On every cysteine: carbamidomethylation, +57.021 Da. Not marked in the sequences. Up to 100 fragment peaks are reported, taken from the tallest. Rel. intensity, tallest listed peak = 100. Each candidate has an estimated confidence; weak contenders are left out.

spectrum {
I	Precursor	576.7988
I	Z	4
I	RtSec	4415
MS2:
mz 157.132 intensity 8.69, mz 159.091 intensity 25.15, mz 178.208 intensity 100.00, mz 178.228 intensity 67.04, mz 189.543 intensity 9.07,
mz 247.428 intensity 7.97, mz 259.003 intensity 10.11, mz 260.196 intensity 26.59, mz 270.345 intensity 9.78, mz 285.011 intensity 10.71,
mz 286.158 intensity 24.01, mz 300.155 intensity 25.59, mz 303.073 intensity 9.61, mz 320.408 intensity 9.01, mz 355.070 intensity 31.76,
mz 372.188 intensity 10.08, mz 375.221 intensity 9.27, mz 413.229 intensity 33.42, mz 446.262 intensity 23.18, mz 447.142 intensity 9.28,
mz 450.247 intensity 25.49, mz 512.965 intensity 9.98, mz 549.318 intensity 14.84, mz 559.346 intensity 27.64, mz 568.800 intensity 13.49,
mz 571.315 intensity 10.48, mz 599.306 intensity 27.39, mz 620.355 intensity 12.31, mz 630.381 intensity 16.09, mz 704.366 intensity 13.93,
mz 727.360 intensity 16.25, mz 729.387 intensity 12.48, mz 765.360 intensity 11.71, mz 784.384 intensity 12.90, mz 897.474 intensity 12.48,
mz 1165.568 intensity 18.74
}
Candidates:
#1 RAQGWQGLK[GG]EYDQALADLK, probability 99%
PTMs: a diglycine remnant of ubiquitin on K9
Molecular formula: C101H158N30O32
Calculated monoisotopic mass: 2303.1658 Da
Precursor error: +0.1 ppm
Explained intensity: 43%
Protein match: Peptidyl-prolyl cis-trans isomerase D (PPID, Q08752)
Measured neutral mass: 2303.166 Da
Fragment annotation: imm W (159.09), y2 (260.20), b5++ (300.16), internal K[GG]E (372.19), y3 (375.22), b4 (413.23), y4 (446.26), y5 (559.35), b5 (599.31), y6 (630.38), y11++ (704.37), b6 (727.36), b12-NH3++ (765.36), b7 (784.38), b8 (897.47), y10 (1165.57)

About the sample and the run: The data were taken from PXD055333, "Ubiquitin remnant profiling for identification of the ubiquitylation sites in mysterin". Sampled organism(s): Homo sapiens. Sample details: strain: HEK293T; material: cells; genotype: mysterin RING finger mutant (H4014N) overexpression; extract: K-ε-GG ubiquitin remnant peptide enrichment. Peptides were produced with trypsin as the protease. The spectra come from Orbitrap Fusion Lumos, and fragmentation was by HCD.